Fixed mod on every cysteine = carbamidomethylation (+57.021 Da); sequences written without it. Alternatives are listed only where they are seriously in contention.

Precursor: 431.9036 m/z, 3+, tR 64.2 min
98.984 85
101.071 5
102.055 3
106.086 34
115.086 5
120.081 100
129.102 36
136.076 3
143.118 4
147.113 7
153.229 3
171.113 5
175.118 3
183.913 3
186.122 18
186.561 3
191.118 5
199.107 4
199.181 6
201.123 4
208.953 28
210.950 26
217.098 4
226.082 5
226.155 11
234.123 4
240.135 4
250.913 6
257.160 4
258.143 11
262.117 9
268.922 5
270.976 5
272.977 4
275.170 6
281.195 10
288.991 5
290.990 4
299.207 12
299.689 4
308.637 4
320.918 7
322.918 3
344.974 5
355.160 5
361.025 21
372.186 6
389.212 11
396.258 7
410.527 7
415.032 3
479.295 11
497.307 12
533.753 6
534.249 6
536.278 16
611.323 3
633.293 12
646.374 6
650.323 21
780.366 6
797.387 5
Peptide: GKIPTFNFNQK
Reliability: 99%
Modifications: none
Elemental formula: C60H92N16O16
Calculated mass: 1292.6877 Da
Error: +1.0 ppm
Share of listed intensity explained: 46%
From protein: AppA (BATR1942_03325, A0ABM5LVI0)
Observed mass: 1292.689 Da
Order not shown by the fragments: G1-K2
Peak annotations: 147.113 [y1], 275.170 [y2], 389.212 [y3], 536.278 [y4], 650.323 [y5], 797.387 [y6], 186.122 [b2], 299.207 [b3], 396.258 [b4], 497.307 [b5], 129.102 [y1-H2O], 257.160 [y2-H2O], 258.143 [y2-NH3], 372.186 [y3-NH3], 633.293 [y5-NH3], 780.366 [y6-NH3], 281.195 [b3-H2O], 479.295 [b5-H2O], 101.071 [imm(Q)], 120.081 [imm(F)]

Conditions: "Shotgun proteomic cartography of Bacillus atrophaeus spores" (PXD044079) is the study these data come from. Sample origin: Bacillus atrophaeus ATCC 9372. Experimental condition: strain: ATCC 9372; material: spores; extract: SDS-PAGE single band, trypsin digest. The protease here was trypsin. Instrument for these spectra: Q Exactive HF.